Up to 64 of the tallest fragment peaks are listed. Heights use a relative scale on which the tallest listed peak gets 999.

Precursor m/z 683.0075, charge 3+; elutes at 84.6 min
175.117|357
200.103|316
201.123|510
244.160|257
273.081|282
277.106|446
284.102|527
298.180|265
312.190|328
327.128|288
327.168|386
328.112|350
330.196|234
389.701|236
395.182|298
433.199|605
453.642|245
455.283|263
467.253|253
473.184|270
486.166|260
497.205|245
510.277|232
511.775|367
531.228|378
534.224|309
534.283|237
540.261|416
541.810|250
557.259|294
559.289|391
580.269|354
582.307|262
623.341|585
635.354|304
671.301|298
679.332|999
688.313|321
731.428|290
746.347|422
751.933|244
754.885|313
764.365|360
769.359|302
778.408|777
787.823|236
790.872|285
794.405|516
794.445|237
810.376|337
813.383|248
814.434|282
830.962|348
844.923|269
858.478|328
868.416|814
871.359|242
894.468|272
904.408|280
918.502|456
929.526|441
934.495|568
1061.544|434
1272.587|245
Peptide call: MSLNLEPDNVGVVVFGNDK (confidence 90%)
Formula: C89H143N23O30S
Bonds covered: 6 of 18
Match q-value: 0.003
Neutral mass: 2046.001 Da
Cleavage: one end was not made by the enzyme
Ion assignments: y4 = 433.199 | y5 = 580.269 | y6 = 679.332 | y7 = 778.408 | y7(2+) = 389.701 | y9 = 934.495 | b5 = 559.289 | b6-NH3 = 671.301

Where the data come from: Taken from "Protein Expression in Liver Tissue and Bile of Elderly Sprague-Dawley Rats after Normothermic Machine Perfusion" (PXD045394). Taxonomy: Rattus norvegicus. Experimental condition: strain: Sprague-Dawley; material: liver tissue. Protein cleavage by trypsin. Source instrument: impact II.